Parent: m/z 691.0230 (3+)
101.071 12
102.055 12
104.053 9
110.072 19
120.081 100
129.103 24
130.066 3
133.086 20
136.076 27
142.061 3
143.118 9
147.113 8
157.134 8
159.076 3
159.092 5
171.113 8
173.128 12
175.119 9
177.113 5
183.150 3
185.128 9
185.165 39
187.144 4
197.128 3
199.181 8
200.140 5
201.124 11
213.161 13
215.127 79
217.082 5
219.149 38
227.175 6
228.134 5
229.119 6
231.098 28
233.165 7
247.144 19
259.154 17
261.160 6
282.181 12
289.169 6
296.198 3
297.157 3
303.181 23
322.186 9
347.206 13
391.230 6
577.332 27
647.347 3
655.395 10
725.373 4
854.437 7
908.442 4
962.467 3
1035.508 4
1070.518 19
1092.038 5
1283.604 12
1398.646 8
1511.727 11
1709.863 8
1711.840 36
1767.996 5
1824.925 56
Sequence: FVLSLLDLFDSEDPR[Label:13C(6)15N(4)]ER[Label:13C(6)15N(4)]
Confidence: confident, 99%
Could also be: none found
Modified residues: a heavy SILAC label on R15 and a heavy SILAC label on R17
Formula: C80[13C]12H143N15[15N]8O30
Precursor mass error: -3.1 ppm
Taxon: Gallus gallus
Peaks accounted for: E immonium (102.055), F immonium (120.081), y1 (185.128), a2 (219.149), b2 (247.144), y4^2 (289.169), y4 (577.332), y7 (908.442), y10 (1283.604), y11 (1398.646), y12 (1511.727), y14 (1711.840), y15 (1824.925)

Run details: organism=Gallus gallus. Sample details: material: mitotic chromosome scaffold; silac mix: SMC2 on versus SMC2 off. Digestion enzyme: trypsin. The measurements were made on LTQ Orbitrap Velos.